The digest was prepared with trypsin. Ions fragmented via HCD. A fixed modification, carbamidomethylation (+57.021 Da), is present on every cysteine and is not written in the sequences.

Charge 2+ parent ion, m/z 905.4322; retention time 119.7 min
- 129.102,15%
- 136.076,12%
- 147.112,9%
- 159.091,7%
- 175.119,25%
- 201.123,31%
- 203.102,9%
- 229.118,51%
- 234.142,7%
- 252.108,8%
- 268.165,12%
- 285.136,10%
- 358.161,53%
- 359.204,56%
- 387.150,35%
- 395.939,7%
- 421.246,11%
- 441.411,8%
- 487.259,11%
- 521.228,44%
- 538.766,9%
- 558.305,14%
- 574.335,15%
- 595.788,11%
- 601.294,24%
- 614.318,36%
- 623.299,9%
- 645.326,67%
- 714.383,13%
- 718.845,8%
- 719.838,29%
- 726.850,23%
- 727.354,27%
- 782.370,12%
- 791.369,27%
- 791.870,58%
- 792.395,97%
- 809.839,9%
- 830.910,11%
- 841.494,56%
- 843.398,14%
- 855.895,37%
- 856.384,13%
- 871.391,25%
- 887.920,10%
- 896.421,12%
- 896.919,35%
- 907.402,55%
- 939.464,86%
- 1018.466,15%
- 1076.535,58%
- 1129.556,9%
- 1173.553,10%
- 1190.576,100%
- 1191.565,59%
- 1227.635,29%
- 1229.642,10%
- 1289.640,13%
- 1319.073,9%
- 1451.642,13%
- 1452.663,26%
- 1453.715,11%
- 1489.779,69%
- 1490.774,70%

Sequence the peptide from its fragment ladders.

Precursor at m/z 905.4322 and 2+, hence neutral mass 1808.850 Da.

The y-ion series, read from the C-terminus, with a start of 19.018 (water plus a proton):
y1 175.119: +156.101 = R
y3 359.204: +184.085 = a gap consistent with P + S
y4 487.259: +128.055 = Q
y5 558.305: +71.046 = A
y6 645.326: +87.021 = S
y7 792.395: +147.069 = F
y8 939.464: +147.069 = F
y9 1076.535: +137.071 = H
y10 1190.576: +114.041 = N
y11 1289.640: +99.064 = V
The whole peptide (MH+) lies 520.22 above the last y ion, matching a gap of unknown composition

b series, N-terminal end first, starting from the mass of a proton (1.007):
b2 229.118: +228.111 = a gap consistent with D + L/I, or E + V, or M + P
b3 358.161: +129.043 = E
b4 521.228: +163.067 = Y
b 871.391: +350.163 = a gap of unknown composition
b 1018.466: +147.075 = F

Sequence with mass gaps: [228.111]EYVNHFFSAQ[184.085]R.

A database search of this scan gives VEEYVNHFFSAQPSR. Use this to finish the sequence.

228.111 = VE (calculated 228.111)
184.085 = PS (calculated 184.085)
Calculated mass 1808.848 Da; observed 1808.850 Da.

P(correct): 99%
Fragment annotation:
| m/z | ion |
|---|---|
| 136.076 | Y immonium |
| 175.119 | y1 |
| 201.123 | a2 |
| 229.118 | b2 |
| 252.108 | int. NH |
| 285.136 | int. HF |
| 358.161 | b3 |
| 359.204 | y3 |
| 487.259 | y4 |
| 521.228 | b4 |
| 538.766 | y9^2 |
| 558.305 | y5 |
| 595.788 | y10^2 |
| 645.326 | y6 |
| 726.850 | y12^2 |
| 727.354 | y12^2 isotope |
| 782.370 | y13-H2O^2 |
| 791.369 | y13^2 |
| 792.395 | y7 |
| 843.398 | a7 |
| 855.895 | y14^2 |
| 871.391 | b7 |
| 896.421 | prec-H2O^2 |
| 896.919 | prec-NH3^2 |
| 939.464 | y8 |
| 1018.466 | b8 |
| 1076.535 | y9 |
| 1173.553 | y10-NH3 |
| 1190.576 | y10 |
| 1289.640 | y11 |
| 1451.642 | b12 |